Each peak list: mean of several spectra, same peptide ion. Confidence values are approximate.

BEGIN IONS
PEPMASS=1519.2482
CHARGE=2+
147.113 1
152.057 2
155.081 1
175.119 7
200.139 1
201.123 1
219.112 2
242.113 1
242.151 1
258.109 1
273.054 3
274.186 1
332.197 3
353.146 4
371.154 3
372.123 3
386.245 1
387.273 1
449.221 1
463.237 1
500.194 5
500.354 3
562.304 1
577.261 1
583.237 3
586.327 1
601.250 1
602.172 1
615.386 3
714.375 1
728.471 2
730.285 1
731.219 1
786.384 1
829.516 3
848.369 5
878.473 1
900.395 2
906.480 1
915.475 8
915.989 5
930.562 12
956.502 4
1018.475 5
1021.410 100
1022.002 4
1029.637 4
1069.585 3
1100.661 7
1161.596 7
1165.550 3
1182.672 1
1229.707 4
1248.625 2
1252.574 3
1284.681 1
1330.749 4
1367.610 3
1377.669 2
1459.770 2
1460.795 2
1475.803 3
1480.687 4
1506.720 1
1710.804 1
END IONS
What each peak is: 175.12 -> y1 | 274.19 -> y2 | 387.27 -> y3 | 500.35 -> y4 | 615.39 -> y5 | 728.47 -> y6 | 829.52 -> y7 | 930.56 -> y8 | 1029.64 -> y9 | 1100.66 -> y10 | 1229.71 -> y11 | 1330.75 -> y12 | 1459.77 -> y13 | 915.48 -> y17 2+ | 906.48 -> y17-H2O 2+ | 242.11 -> internal-PGS | 371.15 -> internal-PGSE | 500.19 -> internal-PGSEE | 601.25 -> internal-PGSEET | 915.99 -> y17 2+ 13C | 1460.80 -> y13 13C
Candidates, best first:
1) M(ox)NMSASALVCLAPGSEETEAVTTIDLLVR	moderate, 65%
2) MNM(ox)SASALVCLAPGSEETEAVTTIDLLVR	very weak, 30%

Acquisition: The biological source of the sample is Escherichia coli. How were the ions fragmented? By HCD.